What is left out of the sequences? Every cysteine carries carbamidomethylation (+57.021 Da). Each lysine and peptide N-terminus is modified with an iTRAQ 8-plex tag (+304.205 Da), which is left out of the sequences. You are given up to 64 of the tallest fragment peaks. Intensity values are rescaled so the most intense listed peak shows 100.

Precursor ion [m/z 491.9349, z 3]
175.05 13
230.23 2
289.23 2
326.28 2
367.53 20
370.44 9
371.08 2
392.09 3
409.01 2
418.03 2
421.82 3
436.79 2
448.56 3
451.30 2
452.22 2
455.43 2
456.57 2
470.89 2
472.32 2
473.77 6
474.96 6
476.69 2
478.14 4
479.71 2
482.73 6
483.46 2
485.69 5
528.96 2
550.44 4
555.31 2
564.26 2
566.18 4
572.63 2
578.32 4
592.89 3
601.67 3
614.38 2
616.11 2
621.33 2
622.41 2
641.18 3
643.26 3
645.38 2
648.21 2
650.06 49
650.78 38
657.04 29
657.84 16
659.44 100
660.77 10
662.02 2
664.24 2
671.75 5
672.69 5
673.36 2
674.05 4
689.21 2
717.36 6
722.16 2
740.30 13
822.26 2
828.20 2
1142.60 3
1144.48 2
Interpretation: SWRPPQAGDR
Match probability: 99%
Mods: only the fixed ones; Calculated monoisotopic mass: 1472.7791 Da; Intensity explained: 28%; Backbone bonds with an ion: 8 of 9; Organism: Saccharomyces cerevisiae; Order taken from the database: P5-Q6
Marked peaks:
* 175.05 = y1
* 367.53 = b3++
* 370.44 = y7++
* 392.09 = b1
* 528.96 = b6++
* 564.26 = b7++
* 578.32 = b2
* 592.89 = b8++
* 643.26 = y6
* 650.06 = b9++
* 717.36 = b3-NH3
* 740.30 = y7

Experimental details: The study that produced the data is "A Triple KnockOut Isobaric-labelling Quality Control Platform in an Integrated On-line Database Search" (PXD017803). Sample from Saccharomyces cerevisiae. Digestion was done with trypsin. MS/MS fragmentation: CID. Fragment masses are of low resolution, good to about 0.5 m/z.